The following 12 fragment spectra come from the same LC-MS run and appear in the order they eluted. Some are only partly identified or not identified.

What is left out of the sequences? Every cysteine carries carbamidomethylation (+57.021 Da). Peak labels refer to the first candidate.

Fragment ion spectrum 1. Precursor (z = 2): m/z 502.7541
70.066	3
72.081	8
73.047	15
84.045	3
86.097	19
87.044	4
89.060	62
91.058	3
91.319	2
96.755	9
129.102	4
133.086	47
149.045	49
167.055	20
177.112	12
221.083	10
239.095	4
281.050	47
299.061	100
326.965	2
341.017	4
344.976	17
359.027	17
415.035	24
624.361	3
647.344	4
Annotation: {"84.045": "immonium E-H2O", "86.097": "immonium L/I", "129.102": "y1-H2O", "647.344": "y6"}
Call: KNDEIGNSK
Chance of being right: 55%

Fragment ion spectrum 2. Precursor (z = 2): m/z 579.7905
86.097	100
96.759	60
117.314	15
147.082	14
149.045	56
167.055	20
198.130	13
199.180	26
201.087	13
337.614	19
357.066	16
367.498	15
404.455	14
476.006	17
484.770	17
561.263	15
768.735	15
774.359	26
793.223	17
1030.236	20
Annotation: {"86.097": "immonium L/I", "201.087": "b2", "561.263": "y5", "774.359": "y7"}
Call: EAAINVAEGER
Chance of being right: 55%

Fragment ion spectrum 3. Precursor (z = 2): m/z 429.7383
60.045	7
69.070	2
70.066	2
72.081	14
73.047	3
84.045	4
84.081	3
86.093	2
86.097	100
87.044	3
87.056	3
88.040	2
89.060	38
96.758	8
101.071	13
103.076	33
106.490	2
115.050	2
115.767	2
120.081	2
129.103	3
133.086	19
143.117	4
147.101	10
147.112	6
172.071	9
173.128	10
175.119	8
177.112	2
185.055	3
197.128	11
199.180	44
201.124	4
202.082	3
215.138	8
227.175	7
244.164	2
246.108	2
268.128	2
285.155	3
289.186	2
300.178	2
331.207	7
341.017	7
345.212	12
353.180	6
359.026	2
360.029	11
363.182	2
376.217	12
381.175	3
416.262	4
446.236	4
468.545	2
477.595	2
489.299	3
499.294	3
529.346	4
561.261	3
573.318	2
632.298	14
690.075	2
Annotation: {"72.081": "immonium V", "86.097": "immonium L/I", "88.040": "immonium D", "175.119": "y1", "199.180": "a2", "227.175": "b2", "331.207": "y3", "446.236": "y4", "561.261": "y5", "632.298": "y6"}
Call: LIADDVGR
Chance of being right: 70%

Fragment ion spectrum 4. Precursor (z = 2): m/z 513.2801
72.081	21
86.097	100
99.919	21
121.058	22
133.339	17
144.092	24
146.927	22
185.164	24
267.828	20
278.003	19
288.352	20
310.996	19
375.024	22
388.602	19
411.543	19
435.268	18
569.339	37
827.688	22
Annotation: none
Call: no confident match

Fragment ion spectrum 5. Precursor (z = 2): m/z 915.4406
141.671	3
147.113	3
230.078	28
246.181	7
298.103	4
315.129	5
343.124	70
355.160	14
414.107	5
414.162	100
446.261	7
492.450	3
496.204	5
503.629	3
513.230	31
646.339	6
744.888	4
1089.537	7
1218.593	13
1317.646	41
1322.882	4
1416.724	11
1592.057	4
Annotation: none
Call: no confident match

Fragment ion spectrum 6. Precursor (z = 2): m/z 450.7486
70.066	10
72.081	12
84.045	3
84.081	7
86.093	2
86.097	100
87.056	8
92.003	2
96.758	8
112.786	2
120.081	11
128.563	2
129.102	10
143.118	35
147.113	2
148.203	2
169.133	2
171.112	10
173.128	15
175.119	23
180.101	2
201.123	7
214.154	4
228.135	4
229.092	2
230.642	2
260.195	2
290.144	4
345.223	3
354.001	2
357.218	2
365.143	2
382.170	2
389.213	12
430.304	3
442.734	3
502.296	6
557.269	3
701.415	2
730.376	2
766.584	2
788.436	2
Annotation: {"72.081": "immonium V", "86.097": "immonium L/I", "87.056": "immonium N", "143.118": "a2", "171.112": "b2", "175.119": "y1", "228.135": "int LN", "229.092": "int NN", "290.144": "y2", "382.170": "b4-NH3", "389.213": "y3", "502.296": "y4", "730.376": "y6"}
Call: GLNNLVDR
Chance of being right: 75%

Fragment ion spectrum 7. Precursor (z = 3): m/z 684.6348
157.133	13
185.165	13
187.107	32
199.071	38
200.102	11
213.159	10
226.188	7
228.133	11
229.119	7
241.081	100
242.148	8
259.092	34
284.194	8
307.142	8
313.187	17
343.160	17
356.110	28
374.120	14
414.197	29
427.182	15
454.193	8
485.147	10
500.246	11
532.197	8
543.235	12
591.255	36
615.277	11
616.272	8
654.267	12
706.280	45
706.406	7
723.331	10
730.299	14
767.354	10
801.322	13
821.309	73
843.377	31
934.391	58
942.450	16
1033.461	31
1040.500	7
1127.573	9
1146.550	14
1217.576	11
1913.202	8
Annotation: none
Call: no confident match

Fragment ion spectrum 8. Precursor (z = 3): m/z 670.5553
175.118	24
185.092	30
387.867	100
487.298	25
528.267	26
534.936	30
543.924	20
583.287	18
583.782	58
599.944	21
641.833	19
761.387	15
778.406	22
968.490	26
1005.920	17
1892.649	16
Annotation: none
Call: none found

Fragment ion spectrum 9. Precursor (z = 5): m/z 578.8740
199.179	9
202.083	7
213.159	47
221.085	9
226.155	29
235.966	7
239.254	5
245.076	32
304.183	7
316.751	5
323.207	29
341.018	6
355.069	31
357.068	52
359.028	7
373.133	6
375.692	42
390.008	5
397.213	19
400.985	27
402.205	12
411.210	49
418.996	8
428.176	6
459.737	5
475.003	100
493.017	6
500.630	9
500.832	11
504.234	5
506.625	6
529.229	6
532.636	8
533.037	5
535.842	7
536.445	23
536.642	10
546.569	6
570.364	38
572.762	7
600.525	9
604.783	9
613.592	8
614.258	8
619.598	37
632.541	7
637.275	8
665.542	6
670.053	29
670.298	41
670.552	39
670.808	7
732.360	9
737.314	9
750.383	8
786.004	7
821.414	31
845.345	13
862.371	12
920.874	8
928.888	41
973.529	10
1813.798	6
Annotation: none
Call: no confident match

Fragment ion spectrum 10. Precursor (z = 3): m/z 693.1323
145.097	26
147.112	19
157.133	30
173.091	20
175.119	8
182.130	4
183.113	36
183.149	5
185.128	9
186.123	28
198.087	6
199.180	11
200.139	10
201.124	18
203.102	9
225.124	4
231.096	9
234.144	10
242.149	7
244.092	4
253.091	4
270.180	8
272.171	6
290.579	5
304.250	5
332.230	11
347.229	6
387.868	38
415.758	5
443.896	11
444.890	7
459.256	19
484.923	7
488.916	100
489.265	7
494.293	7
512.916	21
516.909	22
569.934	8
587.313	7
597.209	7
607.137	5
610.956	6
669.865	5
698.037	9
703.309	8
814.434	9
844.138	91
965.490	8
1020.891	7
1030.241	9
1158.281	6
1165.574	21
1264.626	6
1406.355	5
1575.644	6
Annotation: none
Call: no confident match

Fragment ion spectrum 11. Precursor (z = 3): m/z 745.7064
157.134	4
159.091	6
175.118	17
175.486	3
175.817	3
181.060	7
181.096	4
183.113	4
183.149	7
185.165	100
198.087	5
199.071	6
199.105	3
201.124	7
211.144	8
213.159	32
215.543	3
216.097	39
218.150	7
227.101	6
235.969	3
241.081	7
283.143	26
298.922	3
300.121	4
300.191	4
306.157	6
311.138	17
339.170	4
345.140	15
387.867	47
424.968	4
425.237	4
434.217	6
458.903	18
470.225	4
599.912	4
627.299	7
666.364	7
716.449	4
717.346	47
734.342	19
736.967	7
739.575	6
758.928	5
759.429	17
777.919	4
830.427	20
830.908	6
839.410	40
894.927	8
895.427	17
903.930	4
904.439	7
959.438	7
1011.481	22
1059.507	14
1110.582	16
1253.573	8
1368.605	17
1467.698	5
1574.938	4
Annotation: none
Call: no confident match

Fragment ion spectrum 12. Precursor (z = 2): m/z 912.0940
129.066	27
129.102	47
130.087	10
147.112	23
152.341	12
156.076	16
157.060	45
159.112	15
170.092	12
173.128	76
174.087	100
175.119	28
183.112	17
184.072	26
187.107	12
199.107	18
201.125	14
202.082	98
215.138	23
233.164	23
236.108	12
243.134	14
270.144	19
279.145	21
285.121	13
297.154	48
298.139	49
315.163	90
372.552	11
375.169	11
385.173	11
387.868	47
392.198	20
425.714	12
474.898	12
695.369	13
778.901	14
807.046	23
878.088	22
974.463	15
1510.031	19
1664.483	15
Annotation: none
Call: not identified

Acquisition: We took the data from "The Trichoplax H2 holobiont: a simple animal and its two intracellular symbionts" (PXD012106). Sample origin: Trichoplax sp. H2. Conditions of this sample: material: whole animals. Digestion was done with trypsin. Instrument: Q Exactive (fragmentation by HCD).